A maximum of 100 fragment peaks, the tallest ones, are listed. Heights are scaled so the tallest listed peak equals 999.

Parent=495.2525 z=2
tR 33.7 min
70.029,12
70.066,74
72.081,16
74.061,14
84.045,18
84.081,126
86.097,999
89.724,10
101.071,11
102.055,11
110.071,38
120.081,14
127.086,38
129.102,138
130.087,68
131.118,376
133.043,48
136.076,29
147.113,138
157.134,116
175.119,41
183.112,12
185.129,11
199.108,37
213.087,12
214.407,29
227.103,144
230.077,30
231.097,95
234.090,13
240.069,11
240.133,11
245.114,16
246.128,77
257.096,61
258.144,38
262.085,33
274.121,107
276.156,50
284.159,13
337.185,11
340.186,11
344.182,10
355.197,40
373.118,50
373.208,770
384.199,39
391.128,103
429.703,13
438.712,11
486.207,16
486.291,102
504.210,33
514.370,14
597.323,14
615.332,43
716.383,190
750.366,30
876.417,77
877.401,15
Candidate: LC[+57.0215]TEIPEK, 95%
Formula: C42H72N10O15S | Theoretical neutral mass: 988.4899 Da | Matched intensity: 79% | Backbone bonds with an ion: 7 of 7 | Residues the ladder does not order: none
Assigned peaks: 70.066 is imm P | 74.061 is imm T | 84.045 is imm E-H2O | 84.081 is imm K-NH3 | 86.097 is imm L/I | 102.055 is imm E | 129.102 is y1-H2O | 130.087 is y1-NH3 | 133.043 is imm C(cam) | 147.113 is y1 | 199.108 is internal PE-CO | 213.087 is internal TE-H2O | 227.103 is internal PE | 231.097 is internal TE | 234.090 is internal C[+57.0215]T-CO | 246.128 is a2 | 258.144 is y2-H2O | 262.085 is internal C[+57.0215]T | 274.121 is b2 | 276.156 is y2 | 340.186 is internal EIP | 344.182 is internal TEI | 355.197 is y3-H2O | 373.118 is internal C[+57.0215]TE-H2O | 373.208 is y3 | 391.128 is internal C[+57.0215]TE | 429.703 is y7-H2O++ | 438.712 is y7++ | 486.207 is b4-H2O | 486.291 is y4 | 504.210 is b4 | 597.323 is y5-H2O | 615.332 is y5 | 716.383 is y6 | 876.417 is y7

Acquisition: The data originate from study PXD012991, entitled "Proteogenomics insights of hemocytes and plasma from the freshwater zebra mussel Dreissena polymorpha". Species: Dreissena polymorpha. Proteins run briefly into SDS-PAGE, excised as a single band, trypsin digested; peptides analysed by LC-MS/MS on a Q Exactive HF. Proteins were cut into peptides with trypsin.